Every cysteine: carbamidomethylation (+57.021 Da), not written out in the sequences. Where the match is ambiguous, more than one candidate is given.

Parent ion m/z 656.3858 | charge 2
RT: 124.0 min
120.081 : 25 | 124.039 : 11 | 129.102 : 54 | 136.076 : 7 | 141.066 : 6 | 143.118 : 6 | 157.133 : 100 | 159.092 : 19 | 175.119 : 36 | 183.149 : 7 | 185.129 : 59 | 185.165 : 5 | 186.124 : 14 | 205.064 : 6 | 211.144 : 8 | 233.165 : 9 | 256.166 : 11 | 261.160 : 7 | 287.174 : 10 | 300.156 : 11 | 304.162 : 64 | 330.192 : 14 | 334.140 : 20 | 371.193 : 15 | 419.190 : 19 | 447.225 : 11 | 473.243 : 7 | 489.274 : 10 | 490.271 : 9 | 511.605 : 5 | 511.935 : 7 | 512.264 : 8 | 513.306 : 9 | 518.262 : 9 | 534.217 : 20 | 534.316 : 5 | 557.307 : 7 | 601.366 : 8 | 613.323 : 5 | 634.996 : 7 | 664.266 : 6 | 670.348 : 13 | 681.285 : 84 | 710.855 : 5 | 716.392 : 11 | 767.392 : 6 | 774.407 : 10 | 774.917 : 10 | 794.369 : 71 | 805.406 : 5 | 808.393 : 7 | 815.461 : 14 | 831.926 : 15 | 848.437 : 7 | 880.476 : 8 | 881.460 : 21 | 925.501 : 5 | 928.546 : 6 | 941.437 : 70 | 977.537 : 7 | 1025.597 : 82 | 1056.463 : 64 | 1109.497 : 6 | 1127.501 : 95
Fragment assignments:
y1 175.12
y5 601.37
y6 716.39
y7 815.46
y8 928.55
y9 1025.60
y9++ 513.31
b3 287.17
b2-H2O 141.07
ID: TGKPLVDVIVDR (fairly confident)
Calculated mass: 1310.7558 Da
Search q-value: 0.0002
Source protein: 6-phosphogluconate dehydrogenase, decarboxylating (gnd1, Q79FJ2)
Location: 255-266
Organism: Mycobacterium tuberculosis
Order not fixed by the main ion series: T1-K3, V8-D11

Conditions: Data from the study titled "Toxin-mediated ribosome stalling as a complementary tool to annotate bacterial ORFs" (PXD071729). The sample was obtained from Mycobacterium tuberculosis H37Rv. Digestion: trypsin. Which instrument? Orbitrap Eclipse.